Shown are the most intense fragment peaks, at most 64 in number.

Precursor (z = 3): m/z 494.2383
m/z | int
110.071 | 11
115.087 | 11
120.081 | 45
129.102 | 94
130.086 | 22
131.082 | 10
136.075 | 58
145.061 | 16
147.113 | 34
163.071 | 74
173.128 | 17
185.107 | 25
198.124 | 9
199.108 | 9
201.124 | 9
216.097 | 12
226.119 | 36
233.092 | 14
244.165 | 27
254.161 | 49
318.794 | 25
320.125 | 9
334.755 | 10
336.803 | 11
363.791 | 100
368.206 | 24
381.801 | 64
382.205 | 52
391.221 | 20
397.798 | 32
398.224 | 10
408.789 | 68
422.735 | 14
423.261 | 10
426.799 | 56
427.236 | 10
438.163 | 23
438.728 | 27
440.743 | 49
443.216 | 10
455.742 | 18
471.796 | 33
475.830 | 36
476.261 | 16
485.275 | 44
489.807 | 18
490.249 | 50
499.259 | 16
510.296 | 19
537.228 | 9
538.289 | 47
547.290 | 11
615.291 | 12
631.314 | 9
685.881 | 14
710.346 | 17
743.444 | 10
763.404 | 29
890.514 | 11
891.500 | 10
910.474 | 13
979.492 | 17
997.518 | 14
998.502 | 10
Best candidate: RPHFPQFSYSASG
Certainty: 99%
Formula: C68H93N19O19; Cleavages seen: 7 of 12; Specificity: one end was not made by the enzyme; Residues the ladder does not order: R1-P2, P5-Q6, Y9-A11, S12-G13
Assignments:
110.071,imm. H
120.081,imm. F
136.075,imm. Y
145.061,y2-18
163.071,y2
216.097,y3-18
254.161,b2
382.205,b6(2+)
391.221,b3
455.742,b7(2+)
490.249,b8-18(2+)
499.259,b8(2+)
510.296,a4
538.289,b4
615.291,b10-18(2+)
763.404,b6
910.474,b7
979.492,b8-18
997.518,b8

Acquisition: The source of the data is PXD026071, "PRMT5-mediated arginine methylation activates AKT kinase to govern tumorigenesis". The sample was taken from Homo sapiens. Experimental condition: strain: HEK293T; material: cells; genotype: HA-AKT1 overexpression; time: 48 h post transfection; extract: HA immunoprecipitation, AKT1 gel band. The proteins underwent trypsin digestion. Note that the data were acquired on Orbitrap Fusion Lumos with HCD fragmentation.